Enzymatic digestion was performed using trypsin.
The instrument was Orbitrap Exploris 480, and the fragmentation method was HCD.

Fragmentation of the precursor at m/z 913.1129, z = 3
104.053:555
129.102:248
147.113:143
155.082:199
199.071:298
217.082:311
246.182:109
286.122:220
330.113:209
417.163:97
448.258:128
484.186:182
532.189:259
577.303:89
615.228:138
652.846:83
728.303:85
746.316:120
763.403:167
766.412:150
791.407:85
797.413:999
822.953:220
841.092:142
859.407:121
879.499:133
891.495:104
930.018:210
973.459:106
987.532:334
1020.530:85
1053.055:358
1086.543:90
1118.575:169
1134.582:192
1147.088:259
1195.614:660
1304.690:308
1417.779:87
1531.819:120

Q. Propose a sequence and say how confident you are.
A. ESMPGMMDTILNLGLNEKSVEAMVK (confidence 0.99)

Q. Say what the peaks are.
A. [(104.053, "imm(M)"), (129.102, "y(1)-H2O"), (147.113, "y(1)"), (155.082, "int. PG"), (199.071, "b(2)-H2O"), (217.082, "b(2)"), (246.182, "y(2)"), (286.122, "int. MPG"), (330.113, "b(3)-H2O"), (417.163, "int. MPGM"), (448.258, "y(4)"), (484.186, "b(5)-H2O"), (532.189, "int. PGMMD"), (577.303, "y(5)"), (615.228, "b(6)-H2O"), (652.846, "y(12)++"), (763.403, "y(7)"), (766.412, "y(14)++"), (797.413, "y(22)+++"), (822.953, "y(15)++"), (841.092, "y(23)+++"), (879.499, "y(16)++"), (891.495, "y(8)"), (930.018, "y(17)++"), (987.532, "y(18)++"), (1020.530, "y(9)"), (1053.055, "y(19)++"), (1118.575, "y(20)++"), (1134.582, "y(10)"), (1147.088, "y(21)++"), (1195.614, "y(22)++"), (1304.690, "y(12)"), (1417.779, "y(13)"), (1531.819, "y(14)")]